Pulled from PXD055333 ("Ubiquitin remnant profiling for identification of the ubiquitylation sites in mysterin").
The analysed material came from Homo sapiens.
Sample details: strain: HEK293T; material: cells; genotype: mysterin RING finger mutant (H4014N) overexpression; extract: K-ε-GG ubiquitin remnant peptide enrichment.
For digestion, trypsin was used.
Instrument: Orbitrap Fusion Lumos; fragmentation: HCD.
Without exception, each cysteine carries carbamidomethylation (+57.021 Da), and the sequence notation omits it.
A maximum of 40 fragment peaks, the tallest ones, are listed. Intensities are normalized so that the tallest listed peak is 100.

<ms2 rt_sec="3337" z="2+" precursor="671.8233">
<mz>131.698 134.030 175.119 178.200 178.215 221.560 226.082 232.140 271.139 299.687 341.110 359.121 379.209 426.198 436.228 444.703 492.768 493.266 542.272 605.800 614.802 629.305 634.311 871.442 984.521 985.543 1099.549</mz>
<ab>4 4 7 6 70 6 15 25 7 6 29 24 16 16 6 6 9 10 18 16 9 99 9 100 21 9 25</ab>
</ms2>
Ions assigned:
| m/z | ion |
|---|---|
| 175.12 | y1 +R |
| 232.14 | y2 +G |
| 379.21 | y3 +F |
| 542.27 | y4 +Y |
| 629.31 | y5 +S |
| 871.44 | y6 +K(gg) |
| 436.23 | y6(2+) |
| 984.52 | y7 +I |
| 492.77 | y7(2+) |
| 1099.55 | y8 +D |
| 359.12 | b3 +END |
| 226.08 | b2-H2O |
| 341.11 | b3-H2O |
| 493.27 | y7(2+) iso1 |
Candidate: ENDIK(gg)SYFGR
Estimated confidence: confident
Runners-up: none
Formula: C58H87N17O20; Monoisotopic mass: 1341.6313 Da; Share of listed intensity explained: 70%; Cleavages seen: 8 of 9; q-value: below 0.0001; From protein: Flap endonuclease 1 (FEN1, P39748); Protein positions: 20-29; Measured neutral mass: 1341.632 Da